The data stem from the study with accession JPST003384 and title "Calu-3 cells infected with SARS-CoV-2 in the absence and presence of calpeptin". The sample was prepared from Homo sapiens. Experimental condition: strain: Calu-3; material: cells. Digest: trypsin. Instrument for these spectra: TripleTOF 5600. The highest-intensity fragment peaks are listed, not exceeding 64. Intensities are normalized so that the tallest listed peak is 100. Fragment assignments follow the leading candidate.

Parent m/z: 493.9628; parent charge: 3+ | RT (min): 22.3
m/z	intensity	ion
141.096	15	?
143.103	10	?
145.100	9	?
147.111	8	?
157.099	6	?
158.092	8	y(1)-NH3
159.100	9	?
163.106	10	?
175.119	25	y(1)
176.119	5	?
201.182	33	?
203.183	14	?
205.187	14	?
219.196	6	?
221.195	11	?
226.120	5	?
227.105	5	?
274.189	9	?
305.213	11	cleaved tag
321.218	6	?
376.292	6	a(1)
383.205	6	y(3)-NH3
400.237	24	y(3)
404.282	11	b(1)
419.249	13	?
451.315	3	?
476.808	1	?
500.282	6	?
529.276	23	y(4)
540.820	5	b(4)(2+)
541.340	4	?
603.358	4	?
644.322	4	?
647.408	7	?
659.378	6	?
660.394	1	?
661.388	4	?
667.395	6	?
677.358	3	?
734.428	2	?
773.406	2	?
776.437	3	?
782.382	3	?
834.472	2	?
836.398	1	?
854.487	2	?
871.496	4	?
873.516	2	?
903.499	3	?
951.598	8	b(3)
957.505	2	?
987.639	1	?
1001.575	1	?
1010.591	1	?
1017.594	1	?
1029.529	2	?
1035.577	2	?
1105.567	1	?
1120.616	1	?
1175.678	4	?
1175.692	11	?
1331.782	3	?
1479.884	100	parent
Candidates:
1. [iTRAQ8plex]-VK[iTRAQ8plex]DEPQR	85%
PTMs: an iTRAQ 8-plex tag on the N-terminus and an iTRAQ 8-plex tag on K2 | Chemical formula: C50[13C]14H110N18[15N]2O19 | Theoretical neutral mass: 1478.8667 Da | Precursor mass error: -0.1 ppm | Explained intensity: 44% | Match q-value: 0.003